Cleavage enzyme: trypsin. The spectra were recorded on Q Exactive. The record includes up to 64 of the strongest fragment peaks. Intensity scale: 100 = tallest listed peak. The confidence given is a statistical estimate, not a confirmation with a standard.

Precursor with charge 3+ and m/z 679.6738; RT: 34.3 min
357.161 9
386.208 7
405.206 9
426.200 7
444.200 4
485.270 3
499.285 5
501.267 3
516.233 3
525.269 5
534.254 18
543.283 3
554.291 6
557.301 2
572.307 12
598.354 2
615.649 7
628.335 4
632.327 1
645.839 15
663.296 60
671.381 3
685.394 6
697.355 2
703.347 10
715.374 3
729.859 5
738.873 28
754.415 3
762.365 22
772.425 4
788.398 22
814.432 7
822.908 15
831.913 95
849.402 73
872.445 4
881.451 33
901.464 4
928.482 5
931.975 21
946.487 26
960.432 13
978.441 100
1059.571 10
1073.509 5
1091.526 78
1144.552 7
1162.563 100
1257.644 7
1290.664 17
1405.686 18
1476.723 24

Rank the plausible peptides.
* SSTVSVADKAIESVEETER (99%)

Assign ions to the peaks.
ADKA internal (386.21), y4 (534.25), b6-H2O (543.28), b7 (632.33), y11 2+ (645.84), y5 (663.30), y12 2+ (703.35), y13-H2O 2+ (729.86), y6 (762.37), y14 2+ (788.40), y15-H2O 2+ (822.91), y15 2+ (831.91), y7 (849.40), y16-H2O 2+ (872.45), y16 2+ (881.45), b10-H2O (928.48), y17 2+ (931.98), b10 (946.49), y8-H2O (960.43), y8 (978.44), b11 (1059.57), y9-H2O (1073.51), y9 (1091.53), y10-H2O (1144.55), y10 (1162.56), b13-H2O (1257.64), y11 (1290.66), y12 (1405.69), y13 (1476.72)

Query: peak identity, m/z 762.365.
The signal at m/z 762.365 is annotated y6: the last 6 residues (VEETER), charge 1+.

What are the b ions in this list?
b7, b10 and b11.